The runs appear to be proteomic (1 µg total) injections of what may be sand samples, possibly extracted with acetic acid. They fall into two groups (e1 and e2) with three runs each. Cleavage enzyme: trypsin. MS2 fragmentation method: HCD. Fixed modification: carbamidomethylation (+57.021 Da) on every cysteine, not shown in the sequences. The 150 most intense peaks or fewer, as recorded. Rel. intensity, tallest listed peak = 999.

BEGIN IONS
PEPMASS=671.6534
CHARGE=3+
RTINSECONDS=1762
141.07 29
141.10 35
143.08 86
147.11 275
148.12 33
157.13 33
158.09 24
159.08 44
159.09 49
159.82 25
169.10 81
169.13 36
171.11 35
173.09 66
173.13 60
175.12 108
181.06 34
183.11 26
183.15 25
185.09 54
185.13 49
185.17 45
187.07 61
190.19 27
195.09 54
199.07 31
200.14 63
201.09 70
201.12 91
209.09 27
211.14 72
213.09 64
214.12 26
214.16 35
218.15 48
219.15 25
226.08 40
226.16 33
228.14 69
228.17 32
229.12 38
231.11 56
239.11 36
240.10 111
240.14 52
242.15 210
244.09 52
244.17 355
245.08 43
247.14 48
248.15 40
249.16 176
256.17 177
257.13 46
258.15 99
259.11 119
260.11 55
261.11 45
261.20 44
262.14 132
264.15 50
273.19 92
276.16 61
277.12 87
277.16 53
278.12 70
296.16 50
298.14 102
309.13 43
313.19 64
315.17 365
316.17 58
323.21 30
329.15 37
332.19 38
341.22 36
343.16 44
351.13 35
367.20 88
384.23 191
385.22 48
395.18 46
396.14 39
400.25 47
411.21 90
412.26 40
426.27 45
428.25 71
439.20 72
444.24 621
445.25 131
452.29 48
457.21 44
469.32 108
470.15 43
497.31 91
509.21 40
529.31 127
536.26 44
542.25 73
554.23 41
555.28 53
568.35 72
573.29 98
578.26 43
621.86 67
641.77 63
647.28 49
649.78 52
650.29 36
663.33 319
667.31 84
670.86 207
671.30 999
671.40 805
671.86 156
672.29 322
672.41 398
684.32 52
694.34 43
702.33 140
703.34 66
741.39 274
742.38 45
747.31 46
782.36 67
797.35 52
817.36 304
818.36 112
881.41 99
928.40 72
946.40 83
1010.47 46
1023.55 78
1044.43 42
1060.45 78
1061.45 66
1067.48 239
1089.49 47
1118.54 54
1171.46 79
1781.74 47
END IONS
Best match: AALQIAEQQNEDEEPAEK
Match probability: 99%
Molecular formula: C83H133N23O35 | Error: +2.4 ppm | Share of listed intensity explained: 26% | Precursor neutral mass: 2011.938 Da
Interpreted peaks:
| m/z | ion |
|---|---|
| 147.11 | y1 |
| 276.16 | y2 |
| 444.24 | y4 |
| 573.29 | y5 |
| 702.33 | y6 |
| 817.36 | y7 |
| 946.40 | y8 |
| 1060.45 | y9 |
| 143.08 | b2 |
| 256.17 | b3 |
| 384.23 | b4 |
| 497.31 | b5 |
| 568.35 | b6 |
| 258.15 | y2-H2O |
| 555.28 | y5-H2O |
| 684.32 | y6-H2O |
| 928.40 | y8-H2O |
| 649.78 | y11-H2O(2+) |
| 367.20 | b4-NH3 |
| 228.17 | a3 |
| 469.32 | a5 |
| 298.14 | internal EPA |
| 313.19 | internal ALQ |
| 329.15 | internal AEQ |
| 426.27 | internal ALQI |
| 457.21 | internal AEQQ |
| 148.12 | y1 isotope |
| 445.25 | y4 isotope |
| 650.29 | y11-H2O(2+) isotope |
| 703.34 | y6 isotope |
| 818.36 | y7 isotope |
| 1061.45 | y9 isotope |